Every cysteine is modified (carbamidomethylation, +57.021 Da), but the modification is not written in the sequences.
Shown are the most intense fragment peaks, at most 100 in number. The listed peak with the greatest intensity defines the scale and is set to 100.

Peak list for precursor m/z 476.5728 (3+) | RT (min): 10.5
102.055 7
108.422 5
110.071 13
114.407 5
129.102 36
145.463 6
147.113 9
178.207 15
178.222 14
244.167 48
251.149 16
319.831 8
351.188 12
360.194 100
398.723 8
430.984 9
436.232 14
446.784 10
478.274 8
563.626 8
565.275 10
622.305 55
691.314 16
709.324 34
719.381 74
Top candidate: HLQGEGSPGSPHPK, very high
Modified residues: none
Theoretical neutral mass: 1426.6953 Da
Precursor mass error: +0.9 ppm
Bond coverage: 8 of 13
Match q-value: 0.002
Observed mass: 1426.697 Da
Matched peaks:
360.194	y7(2+)
719.381	y7
622.305	b6
244.167	y2
129.102	y1-H2O
709.324	b7
691.314	b7-H2O
251.149	b2
436.232	b4
110.071	imm(H)
351.188	y7-H2O(2+)
565.275	b5
147.113	y1
478.274	y4
102.055	imm(E)

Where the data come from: Synthetic tryptic peptide pools, 1 h LC gradient, Orbitrap Fusion Lumos, DDA with HCD, ion trap CID, ETD fragmentation methods. Sample details: run type: standard; material: synthetic tryptic peptide pool. Fragmentation was carried out by HCD. These are synthetic peptides, not a digest.